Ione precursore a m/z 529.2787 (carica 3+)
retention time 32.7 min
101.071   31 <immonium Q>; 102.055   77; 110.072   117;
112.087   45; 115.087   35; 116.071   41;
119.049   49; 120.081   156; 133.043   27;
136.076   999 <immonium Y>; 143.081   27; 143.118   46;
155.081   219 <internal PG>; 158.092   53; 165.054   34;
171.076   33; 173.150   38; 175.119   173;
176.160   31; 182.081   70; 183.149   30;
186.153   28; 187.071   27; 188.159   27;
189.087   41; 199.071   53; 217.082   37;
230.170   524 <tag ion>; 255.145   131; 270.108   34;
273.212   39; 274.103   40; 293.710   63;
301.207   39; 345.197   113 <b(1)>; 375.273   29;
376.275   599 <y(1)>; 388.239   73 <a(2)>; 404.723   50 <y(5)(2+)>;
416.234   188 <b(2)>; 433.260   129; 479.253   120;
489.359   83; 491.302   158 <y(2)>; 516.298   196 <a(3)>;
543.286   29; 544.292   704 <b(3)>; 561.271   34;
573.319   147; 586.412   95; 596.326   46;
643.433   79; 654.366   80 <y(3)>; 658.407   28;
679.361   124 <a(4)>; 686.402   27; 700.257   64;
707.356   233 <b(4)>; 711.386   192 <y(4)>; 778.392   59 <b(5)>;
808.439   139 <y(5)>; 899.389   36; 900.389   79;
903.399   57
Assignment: (tmt)-DAQYAPGYDK(tmt) - 0.99
Modifications: a TMT 6/10/11-plex tag on the N-terminus and a TMT 6/10/11-plex tag on K10
Molecular formula: C66[13C]8H110N14[15N]2O22
Monoisotopic mass: 1584.8190 Da
Bonds covered: 9 of 9
From protein: Complement factor B (CFB, P00751)
Protein positions: 659-668
Order not fixed by the main ion series: none

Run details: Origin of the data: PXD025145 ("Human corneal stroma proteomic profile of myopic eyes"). The sample originates from Homo sapiens. The sample: run type: fraction series; material: corneal stroma tissue (surgical lenticule); clinical group: myopia; tmt channels: low myopia (3 pools) and high myopia (3 pools); fraction: fraction 2. The enzyme used for digestion was trypsin. Mass spectrometer Q Exactive, fragmentation HCD.